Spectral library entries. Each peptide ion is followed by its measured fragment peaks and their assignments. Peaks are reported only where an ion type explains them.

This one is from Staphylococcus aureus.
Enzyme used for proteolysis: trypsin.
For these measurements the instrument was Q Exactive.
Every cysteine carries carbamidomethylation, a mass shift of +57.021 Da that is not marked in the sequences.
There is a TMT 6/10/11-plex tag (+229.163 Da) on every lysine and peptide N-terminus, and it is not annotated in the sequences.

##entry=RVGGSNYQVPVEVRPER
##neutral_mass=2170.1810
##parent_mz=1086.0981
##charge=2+
#Peak m/z  relative abundance  Ion
1980.055  11  b16-NH3
1753.960  6  b14-NH3
1515.811  21  b12
1487.816  6  a12
1386.772  4  b11
1190.648  9  b9
1173.622  8  b9-NH3
1162.653  10  a9
1091.579  6  b8
1077.592  100  prec-NH3++
1077.092  9  prec-H2O++
1074.553  7  b8-NH3
999.041  29  b16++
981.546  4  y8
885.993  9  b14++
800.457  5  b6
656.384  16  y5
639.356  5  y5-NH3
638.373  3  y5-H2O
482.272  5  y8-H2O++
401.214  18  y3
386.271  13  b1
326.171  3  internal PVE
230.170  5  tag ion
175.119  22  y1
112.087  5  imm(R-NH3)
Reliability: 0.99

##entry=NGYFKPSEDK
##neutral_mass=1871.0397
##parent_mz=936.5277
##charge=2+
#Peak m/z  relative abundance  Ion
1528.845  3  y9
1496.781  14  b9
1479.765  3  b9-NH3
1381.755  3  b8
1308.758  9  y7
1161.690  11  y6
1068.625  38  b5
1040.630  17  a5
927.523  3  prec-H2O++
786.421  6  y5-H2O
764.924  3  y9++
748.893  8  b9++
711.368  15  b4
707.379  3  y4
683.372  6  a4
620.345  4  y3
564.298  21  b3
536.303  12  a3
491.303  11  y2
401.235  12  b2
376.276  76  y1
344.213  15  b1
316.218  5  a1
230.170  100  tag ion
Reliability: 0.99

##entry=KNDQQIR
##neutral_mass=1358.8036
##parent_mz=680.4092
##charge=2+
#Peak m/z  relative abundance  Ion
1185.700  16  b6
1072.615  59  b5
944.558  8  b4
816.497  74  b3
773.389  9  y6
701.467  7  b2
671.404  13  prec-H2O++
587.427  9  b1
544.320  100  y4
526.308  8  y4-H2O
472.780  10  b4++
230.170  65  tag ion
175.119  44  y1
Reliability: 0.99